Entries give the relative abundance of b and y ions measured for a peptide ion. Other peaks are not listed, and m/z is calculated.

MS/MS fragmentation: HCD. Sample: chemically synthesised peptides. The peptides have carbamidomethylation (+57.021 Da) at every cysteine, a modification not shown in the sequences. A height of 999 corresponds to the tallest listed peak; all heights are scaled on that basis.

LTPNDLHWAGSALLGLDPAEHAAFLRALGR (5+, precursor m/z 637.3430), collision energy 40
175.119:101 <y(1)>
215.139:152 <b(2)>
232.140:18 <y(2)>
371.221:38 <y(10)³⁺>
414.235:12 <y(11)³⁺>
416.262:37 <y(4)>
437.914:23 <y(12)³⁺>
452.280:21 <y(8)²⁺>
470.265:209 <y(13)³⁺>
487.798:107 <y(9)²⁺>
508.607:19 <y(14)³⁺>
556.328:209 <y(10)²⁺>
620.849:118 <y(11)²⁺>
632.309:13 <b(12)²⁺>
656.368:146 <y(12)²⁺>
704.894:999 <y(13)²⁺>
762.408:70 <y(14)²⁺>
818.950:36 <y(15)²⁺>
847.460:171 <y(16)²⁺>
903.552:24 <y(8)>
904.002:40 <y(17)²⁺>

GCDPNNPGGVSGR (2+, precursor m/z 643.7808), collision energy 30
175.119:9 <y(1)>
218.059:95 <b(2)>
232.140:56 <y(2)>
315.172:25 <y(7)²⁺>
319.172:167 <y(3)>
333.086:140 <b(3)>
418.241:39 <y(4)>
430.139:16 <b(4)>
475.262:53 <y(5)>
477.741:511 <y(10)²⁺>
532.284:79 <y(6)>
535.255:111 <y(11)²⁺>
544.182:45 <b(5)>
629.337:999 <y(7)>
658.225:137 <b(6)>
743.379:171 <y(8)>
857.422:81 <y(9)>
954.475:485 <y(10)>
968.389:29 <b(10)>
1069.502:147 <y(11)>

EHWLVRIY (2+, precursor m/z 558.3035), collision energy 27
182.081:38 <y(1)>
267.109:526 <b(2)>
295.165:23 <y(2)>
411.224:56 <b(6)²⁺>
451.266:155 <y(3)>
453.188:162 <b(3)>
467.767:68 <b(7)²⁺>
493.782:219 <y(7)²⁺>
550.335:242 <y(4)>
566.272:37 <b(4)>
663.419:415 <y(5)>
665.341:22 <b(5)>
821.442:25 <b(6)>
849.498:999 <y(6)>
934.526:11 <b(7)>